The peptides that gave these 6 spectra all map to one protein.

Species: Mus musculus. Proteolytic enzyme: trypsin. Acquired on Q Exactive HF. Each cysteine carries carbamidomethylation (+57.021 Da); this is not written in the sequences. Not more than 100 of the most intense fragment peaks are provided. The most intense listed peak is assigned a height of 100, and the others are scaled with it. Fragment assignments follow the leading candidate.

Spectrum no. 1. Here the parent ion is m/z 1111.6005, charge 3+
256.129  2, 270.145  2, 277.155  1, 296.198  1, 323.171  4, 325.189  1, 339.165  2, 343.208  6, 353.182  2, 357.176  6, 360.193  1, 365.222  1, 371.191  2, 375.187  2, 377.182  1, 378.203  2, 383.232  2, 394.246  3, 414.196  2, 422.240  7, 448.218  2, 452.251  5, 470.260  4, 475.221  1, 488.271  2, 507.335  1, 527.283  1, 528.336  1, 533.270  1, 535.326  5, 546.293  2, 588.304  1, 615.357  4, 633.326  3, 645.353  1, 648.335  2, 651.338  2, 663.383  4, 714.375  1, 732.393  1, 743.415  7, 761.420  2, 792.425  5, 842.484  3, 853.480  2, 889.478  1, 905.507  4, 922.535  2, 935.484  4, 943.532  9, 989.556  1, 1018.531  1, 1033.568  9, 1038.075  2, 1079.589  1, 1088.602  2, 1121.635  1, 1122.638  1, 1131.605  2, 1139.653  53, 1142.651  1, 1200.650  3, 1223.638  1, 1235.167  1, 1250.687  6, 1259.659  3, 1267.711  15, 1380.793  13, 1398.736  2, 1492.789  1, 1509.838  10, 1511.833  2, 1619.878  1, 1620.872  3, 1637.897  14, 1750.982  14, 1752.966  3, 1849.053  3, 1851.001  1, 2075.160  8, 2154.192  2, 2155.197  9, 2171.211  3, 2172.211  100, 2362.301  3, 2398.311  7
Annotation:
343.21,y3
615.36,y6
743.42,y7
842.48,y8
943.53,y9
1139.65,y11
1267.71,y12
1380.79,y13
1509.84,y14
1637.90,y15
1750.98,y16
989.56,y18 2+
2075.16,y19
1038.08,y19 2+
2172.21,y20
2398.31,y22
1235.17,y23 2+
375.19,b4
488.27,b5
651.34,b6
935.48,b9
1121.64,y11-H2O
1250.69,y12-NH3
1619.88,y15-H2O
1620.87,y15-NH3
2154.19,y20-H2O
2155.20,y20-NH3
256.13,b3-H2O
357.18,b4-H2O
470.26,b5-H2O
633.33,b6-H2O
732.39,b7-H2O
277.16,int LY
323.17,int PPQ
325.19,int PQV
353.18,int LQE-H2O
360.19,int TLY-H2O
371.19,int LQE
377.18,int YVN
378.20,int TLY
422.24,int PPQV
448.22,int YVNA
535.33,int PPQVL
648.34,int PEPPQV
663.38,int PPQVLQ
1122.64,y11-H2O iso1
Possible peptides:
#1 SSVTLYVNAPEPPQVLQELQPVTVQSGKPAR: 99%

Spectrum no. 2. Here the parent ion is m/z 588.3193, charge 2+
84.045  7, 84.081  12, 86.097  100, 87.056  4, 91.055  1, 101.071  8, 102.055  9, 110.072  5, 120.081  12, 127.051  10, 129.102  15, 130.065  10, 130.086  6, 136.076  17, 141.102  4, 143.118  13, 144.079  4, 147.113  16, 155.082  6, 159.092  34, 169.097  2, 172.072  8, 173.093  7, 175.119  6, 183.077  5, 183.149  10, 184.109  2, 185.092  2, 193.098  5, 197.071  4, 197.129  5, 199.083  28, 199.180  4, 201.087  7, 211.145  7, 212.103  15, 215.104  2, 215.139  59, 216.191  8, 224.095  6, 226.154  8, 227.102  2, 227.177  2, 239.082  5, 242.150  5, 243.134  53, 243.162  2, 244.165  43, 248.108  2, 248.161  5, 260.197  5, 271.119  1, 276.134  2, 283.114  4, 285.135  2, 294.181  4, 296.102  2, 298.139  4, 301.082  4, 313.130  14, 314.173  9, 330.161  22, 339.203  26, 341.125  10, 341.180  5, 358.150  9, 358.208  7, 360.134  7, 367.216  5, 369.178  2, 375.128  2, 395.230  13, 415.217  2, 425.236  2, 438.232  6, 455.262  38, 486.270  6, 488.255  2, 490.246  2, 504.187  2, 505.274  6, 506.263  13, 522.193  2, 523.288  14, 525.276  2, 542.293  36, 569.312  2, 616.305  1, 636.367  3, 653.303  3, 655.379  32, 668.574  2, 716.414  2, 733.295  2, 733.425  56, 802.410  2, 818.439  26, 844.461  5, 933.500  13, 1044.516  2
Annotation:
147.11,y1
248.16,y2
395.23,y3
523.29,y4
636.37,y5
733.43,y6
367.22,y6 2+
933.50,y8
243.13,b2
314.17,b3
129.10,y1-H2O
130.09,y1-NH3
505.27,y4-H2O
506.26,y4-NH3
358.21,y6-H2O 2+
844.46,y7-H2O
215.14,a2
298.14,int AEP
339.20,int PIQ
486.27,int PIQF
84.05,E-H2O immonium
84.08,K-NH3 immonium
86.10,L/I immonium
101.07,Q immonium
102.06,E immonium
120.08,F immonium
Possible peptides:
#1 IEAEPIQFTK: 99%

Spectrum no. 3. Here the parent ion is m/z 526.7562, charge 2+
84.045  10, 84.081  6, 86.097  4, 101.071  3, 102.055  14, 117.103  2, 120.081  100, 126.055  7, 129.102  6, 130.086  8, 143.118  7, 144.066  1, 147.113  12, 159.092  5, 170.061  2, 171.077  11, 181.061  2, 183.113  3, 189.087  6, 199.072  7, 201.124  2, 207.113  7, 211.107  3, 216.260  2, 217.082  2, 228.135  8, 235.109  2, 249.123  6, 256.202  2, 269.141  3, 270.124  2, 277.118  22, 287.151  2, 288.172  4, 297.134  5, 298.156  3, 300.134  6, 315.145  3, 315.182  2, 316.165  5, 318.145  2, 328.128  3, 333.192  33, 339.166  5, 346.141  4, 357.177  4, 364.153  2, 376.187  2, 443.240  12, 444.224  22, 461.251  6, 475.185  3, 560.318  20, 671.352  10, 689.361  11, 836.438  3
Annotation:
147.11,y1
333.19,y2
461.25,y3
560.32,y4
689.36,y5
836.44,y6
217.08,b2
364.15,b3
129.10,y1-H2O
130.09,y1-NH3
315.18,y2-H2O
316.17,y2-NH3
443.24,y3-H2O
444.22,y3-NH3
671.35,y5-H2O
199.07,b2-H2O
346.14,b3-H2O
475.19,b4-H2O
102.06,a1
189.09,a2
207.11,int SF-CO
228.14,int VQ
235.11,int SF
249.12,int FE-CO
277.12,int FE
287.15,int QW-CO
315.15,int QW
339.17,int EVQ-H2O
357.18,int EVQ
376.19,int FEV
84.05,E-H2O immonium
84.08,K-NH3 immonium
101.07,Q immonium
120.08,F immonium
159.09,W immonium
Possible peptides:
#1 ESFEVQWK: 99%

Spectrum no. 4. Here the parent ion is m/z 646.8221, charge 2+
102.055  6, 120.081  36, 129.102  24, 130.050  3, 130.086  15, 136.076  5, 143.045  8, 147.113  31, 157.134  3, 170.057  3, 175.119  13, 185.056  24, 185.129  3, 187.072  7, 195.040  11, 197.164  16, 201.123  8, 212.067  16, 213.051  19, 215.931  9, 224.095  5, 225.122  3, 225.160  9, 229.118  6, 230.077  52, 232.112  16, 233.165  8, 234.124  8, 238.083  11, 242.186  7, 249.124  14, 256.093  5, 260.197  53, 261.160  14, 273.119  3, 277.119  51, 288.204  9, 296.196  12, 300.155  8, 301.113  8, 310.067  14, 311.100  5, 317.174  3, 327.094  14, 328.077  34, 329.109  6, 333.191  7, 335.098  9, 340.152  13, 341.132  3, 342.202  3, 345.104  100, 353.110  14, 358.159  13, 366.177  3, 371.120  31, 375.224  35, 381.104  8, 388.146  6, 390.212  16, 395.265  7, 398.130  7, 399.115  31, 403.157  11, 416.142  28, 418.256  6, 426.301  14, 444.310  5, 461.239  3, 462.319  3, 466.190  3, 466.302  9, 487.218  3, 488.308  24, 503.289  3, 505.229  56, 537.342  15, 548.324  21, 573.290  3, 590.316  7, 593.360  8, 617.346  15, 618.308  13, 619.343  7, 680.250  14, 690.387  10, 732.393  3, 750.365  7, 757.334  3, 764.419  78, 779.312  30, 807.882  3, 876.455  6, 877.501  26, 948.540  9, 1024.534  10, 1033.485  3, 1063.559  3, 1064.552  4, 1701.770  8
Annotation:
147.11,y1
260.20,y2
375.22,y3
488.31,y4
617.35,y5
764.42,y6
877.50,y7
948.54,y8
1063.56,y9
230.08,b2
345.10,b3
416.14,b4
129.10,y1-H2O
130.09,y1-NH3
242.19,y2-H2O
212.07,b2-H2O
213.05,b2-NH3
327.09,b3-H2O
328.08,b3-NH3
398.13,b4-H2O
399.12,b4-NH3
388.15,a4
157.13,int AI-CO
185.13,int AI
187.07,int DA
201.12,int ID-CO
229.12,int ID
233.17,int IF-CO
249.12,int FE-CO
261.16,int IF
277.12,int FE
300.16,int DAI
301.11,int NDA
340.15,int EID-H2O
342.20,int IDI
358.16,int EID
461.24,int AIFE
503.29,int IFEI
505.23,int FEID
102.06,E immonium
120.08,F immonium
Possible peptides:
#1 DNDAIFEIDIK: 99%

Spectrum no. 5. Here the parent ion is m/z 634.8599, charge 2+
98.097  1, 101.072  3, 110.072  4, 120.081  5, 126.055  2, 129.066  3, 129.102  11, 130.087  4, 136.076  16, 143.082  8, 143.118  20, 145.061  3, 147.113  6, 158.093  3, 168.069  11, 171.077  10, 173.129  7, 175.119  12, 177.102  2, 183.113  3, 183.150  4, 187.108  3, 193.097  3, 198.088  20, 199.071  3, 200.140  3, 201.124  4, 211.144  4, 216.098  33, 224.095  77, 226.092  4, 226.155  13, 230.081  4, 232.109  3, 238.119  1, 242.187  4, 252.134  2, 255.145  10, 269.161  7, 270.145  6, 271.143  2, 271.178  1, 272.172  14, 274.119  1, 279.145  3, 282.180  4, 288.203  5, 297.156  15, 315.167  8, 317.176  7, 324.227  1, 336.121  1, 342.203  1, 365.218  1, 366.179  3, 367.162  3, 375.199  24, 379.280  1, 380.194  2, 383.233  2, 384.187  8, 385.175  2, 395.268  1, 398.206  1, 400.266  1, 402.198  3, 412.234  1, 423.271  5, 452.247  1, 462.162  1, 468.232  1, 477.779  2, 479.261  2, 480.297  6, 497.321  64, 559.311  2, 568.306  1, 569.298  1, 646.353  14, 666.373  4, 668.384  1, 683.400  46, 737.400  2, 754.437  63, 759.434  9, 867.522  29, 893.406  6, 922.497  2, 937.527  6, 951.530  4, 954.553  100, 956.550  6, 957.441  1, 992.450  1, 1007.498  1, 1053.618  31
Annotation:
175.12,y1
272.17,y2
400.27,y3
497.32,y4
683.40,y5
342.20,y5 2+
754.44,y6
867.52,y7
954.55,y8
477.78,y8 2+
1053.62,y9
216.10,b2
315.17,b3
402.20,b4
158.09,y1-NH3
255.15,y2-NH3
480.30,y4-NH3
666.37,y5-NH3
937.53,y8-NH3
198.09,b2-H2O
199.07,b2-NH3
297.16,b3-H2O
384.19,b4-H2O
385.18,b4-NH3
568.31,b6-H2O
569.30,b6-NH3
173.13,int TV-CO
183.11,int TV-H2O
187.11,int VS
201.12,int TV
226.16,int PK
412.23,int WPK
Possible peptides:
#1 NTVSLAWPKPR: 99%

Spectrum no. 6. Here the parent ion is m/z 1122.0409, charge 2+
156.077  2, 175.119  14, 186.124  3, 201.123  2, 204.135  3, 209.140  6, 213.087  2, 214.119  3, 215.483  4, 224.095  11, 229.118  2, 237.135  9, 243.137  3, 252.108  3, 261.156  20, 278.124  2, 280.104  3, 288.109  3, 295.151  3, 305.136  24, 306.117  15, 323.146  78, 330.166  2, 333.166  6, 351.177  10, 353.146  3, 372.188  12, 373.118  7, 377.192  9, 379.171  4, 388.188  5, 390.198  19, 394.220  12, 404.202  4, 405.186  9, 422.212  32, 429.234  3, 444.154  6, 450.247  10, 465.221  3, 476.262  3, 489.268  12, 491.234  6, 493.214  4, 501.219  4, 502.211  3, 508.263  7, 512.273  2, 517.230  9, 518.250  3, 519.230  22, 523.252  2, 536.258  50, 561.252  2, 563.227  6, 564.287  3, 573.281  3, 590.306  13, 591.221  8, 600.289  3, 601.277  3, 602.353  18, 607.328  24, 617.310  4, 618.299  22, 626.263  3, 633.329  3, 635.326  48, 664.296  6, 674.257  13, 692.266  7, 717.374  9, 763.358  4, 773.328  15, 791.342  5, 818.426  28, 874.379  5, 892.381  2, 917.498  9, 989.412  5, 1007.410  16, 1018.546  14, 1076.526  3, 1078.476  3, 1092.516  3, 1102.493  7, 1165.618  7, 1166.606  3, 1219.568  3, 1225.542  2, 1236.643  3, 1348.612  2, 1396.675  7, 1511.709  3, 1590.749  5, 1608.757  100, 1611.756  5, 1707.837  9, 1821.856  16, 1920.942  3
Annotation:
204.14,y2
261.16,y3
390.20,y4
489.27,y5
602.35,y6
717.37,y7
818.43,y8
917.50,y9
1018.55,y10
1165.62,y11
1236.64,y12
1396.68,y13
1511.71,y14
1608.76,y15
1707.84,y16
1821.86,y17
1920.94,y18
323.15,b3
422.21,b4
536.26,b5
635.33,b6
1078.48,b10
1225.54,b11
186.12,y2-H2O
372.19,y4-H2O
1590.75,y15-H2O
305.14,b3-H2O
306.12,b3-NH3
404.20,b4-H2O
405.19,b4-NH3
518.25,b5-H2O
519.23,b5-NH3
617.31,b6-H2O
618.30,b6-NH3
989.41,b9-H2O
295.15,a3
394.22,a4
508.26,a5
607.33,a6
201.12,int TV
209.14,int HV-CO
213.09,int PD
214.12,int VN
229.12,int DL
237.14,int HV
252.11,int NH
330.17,int TDL
351.18,int NHV
373.12,int PDC
429.23,int VTDL
444.15,int PDCA
450.25,int HVNV
465.22,int NHVN
591.22,int PDCAF
692.27,int PDCAFT
Possible peptides:
#1 ANHVNVPDCAFTVTDLVEGGK: 99%

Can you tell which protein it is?
Titin (Ttn, A2ASS6).